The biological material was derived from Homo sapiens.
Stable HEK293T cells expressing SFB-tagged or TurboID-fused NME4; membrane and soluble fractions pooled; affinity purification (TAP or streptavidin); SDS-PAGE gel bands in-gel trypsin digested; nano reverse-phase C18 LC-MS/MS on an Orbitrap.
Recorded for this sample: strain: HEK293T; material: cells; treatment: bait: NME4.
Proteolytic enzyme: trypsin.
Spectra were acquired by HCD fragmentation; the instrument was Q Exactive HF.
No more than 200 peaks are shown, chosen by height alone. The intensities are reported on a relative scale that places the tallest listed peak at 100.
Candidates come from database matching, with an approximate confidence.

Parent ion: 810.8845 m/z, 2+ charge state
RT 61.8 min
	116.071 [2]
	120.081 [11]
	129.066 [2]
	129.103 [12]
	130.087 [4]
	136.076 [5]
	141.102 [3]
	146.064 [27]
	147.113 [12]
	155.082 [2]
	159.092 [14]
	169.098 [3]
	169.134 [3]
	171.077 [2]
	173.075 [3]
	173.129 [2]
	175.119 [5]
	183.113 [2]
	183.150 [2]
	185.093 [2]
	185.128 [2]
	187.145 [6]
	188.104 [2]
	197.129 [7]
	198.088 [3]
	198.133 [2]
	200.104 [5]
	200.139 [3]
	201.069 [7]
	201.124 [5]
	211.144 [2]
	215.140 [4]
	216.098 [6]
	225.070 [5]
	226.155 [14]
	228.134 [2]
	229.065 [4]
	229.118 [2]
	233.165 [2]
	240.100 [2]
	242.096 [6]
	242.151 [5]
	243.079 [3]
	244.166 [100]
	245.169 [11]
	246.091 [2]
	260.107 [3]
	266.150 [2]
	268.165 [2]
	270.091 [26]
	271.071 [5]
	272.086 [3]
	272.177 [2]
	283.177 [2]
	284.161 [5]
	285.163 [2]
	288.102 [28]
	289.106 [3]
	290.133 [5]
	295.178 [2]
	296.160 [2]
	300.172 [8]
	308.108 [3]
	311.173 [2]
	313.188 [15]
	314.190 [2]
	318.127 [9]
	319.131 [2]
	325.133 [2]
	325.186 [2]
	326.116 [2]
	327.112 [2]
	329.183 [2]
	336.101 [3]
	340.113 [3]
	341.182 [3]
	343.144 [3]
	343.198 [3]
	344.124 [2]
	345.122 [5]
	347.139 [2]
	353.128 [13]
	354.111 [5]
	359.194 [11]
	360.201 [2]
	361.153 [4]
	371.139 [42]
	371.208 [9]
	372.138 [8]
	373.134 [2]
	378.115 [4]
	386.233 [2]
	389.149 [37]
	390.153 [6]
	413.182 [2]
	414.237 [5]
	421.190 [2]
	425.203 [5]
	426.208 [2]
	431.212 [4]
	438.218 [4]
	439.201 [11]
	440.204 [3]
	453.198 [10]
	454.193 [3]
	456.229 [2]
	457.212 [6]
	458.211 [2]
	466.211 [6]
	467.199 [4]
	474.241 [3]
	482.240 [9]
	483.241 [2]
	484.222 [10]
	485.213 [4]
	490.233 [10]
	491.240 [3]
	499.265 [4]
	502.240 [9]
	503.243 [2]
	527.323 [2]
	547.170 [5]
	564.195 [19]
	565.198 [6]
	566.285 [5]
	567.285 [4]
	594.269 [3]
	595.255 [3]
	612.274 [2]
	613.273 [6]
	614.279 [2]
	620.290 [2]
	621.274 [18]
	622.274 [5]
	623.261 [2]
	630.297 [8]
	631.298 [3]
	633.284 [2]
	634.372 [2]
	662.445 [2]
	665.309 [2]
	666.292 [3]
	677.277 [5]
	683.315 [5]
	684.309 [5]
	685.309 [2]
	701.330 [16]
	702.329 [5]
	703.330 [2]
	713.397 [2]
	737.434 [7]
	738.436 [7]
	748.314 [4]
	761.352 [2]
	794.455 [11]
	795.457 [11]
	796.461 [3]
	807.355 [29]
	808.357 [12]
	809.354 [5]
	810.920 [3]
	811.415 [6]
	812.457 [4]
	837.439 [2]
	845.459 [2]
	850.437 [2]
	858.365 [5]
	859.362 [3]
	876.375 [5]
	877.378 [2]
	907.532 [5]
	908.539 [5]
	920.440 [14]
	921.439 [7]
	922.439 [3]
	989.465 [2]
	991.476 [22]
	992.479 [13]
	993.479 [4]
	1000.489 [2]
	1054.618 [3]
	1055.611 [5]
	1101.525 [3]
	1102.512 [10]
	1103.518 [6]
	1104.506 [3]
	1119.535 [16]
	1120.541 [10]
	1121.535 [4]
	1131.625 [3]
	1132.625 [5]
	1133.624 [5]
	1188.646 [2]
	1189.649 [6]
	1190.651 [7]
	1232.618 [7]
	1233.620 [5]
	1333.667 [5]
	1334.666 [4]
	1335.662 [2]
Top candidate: [+26.0157]-M[+15.9949]NTLQAIWMMDPK [0.75]
Precursor neutral mass: 1619.754 Da
Assigned peaks: y1-H2O at 129.103, y1-NH3 at 130.087, a1 at 146.064, y1 at 147.113, immonium W at 159.092, internal AI at 185.128, internal TL-CO at 187.145, internal NT-CO at 188.104, internal TL-H2O at 197.129, internal NT-H2O at 198.088, internal TL-H2O 13C at 198.133, internal QA at 200.104, internal TL at 215.140, internal NT at 216.098, y2-H2O at 226.155, internal LQ at 242.151, y2 at 244.166, y2 13C at 245.169, a2 at 260.107, b2-H2O at 270.091, internal IW-CO at 272.177, b2 at 288.102, b2 13C at 289.106, internal WM-CO at 290.133, internal IW at 300.172, internal NTL-H2O at 311.173, internal LQA at 313.188, internal LQA 13C at 314.190, internal WM at 318.127, internal WM 13C at 319.131, internal TLQ-H2O at 325.186, internal NTL at 329.183, y3-H2O at 341.182, internal TLQ at 343.198, y3 at 359.194, a3 at 361.153, b3-H2O at 371.139, internal AIW at 371.208, internal MMD at 378.115, b3 at 389.149, b3 13C at 390.153, internal TLQA at 414.237, internal IWM at 431.212, b4-H2O at 484.222, y4 at 490.233, y4 13C at 491.240, internal QAIW at 499.265, internal WMMD at 564.195, internal WMMD 13C at 565.198, y5 at 621.274, y5 13C at 622.274, b5 at 630.297, b5 13C at 631.298, b6-H2O at 683.315, b6-NH3 at 684.309, b6-NH3 13C at 685.309, b6 at 701.330, b6 13C at 702.329, b6 13C2 at 703.330, y6 at 807.355, y6 13C at 808.357, y6 13C2 at 809.354, y7 at 920.440, y7 13C at 921.439, y7 13C2 at 922.439, y8 at 991.476, y8 13C at 992.479, y8 13C2 at 993.479, b8 at 1000.489, y9-H2O at 1101.525, y9-NH3 at 1102.512, y9-NH3 13C at 1103.518, y9 at 1119.535, y9 13C at 1120.541, y9 13C2 at 1121.535, y10 at 1232.618, y10 13C at 1233.620, y11 at 1333.667, y11 13C at 1334.666, y11 13C2 at 1335.662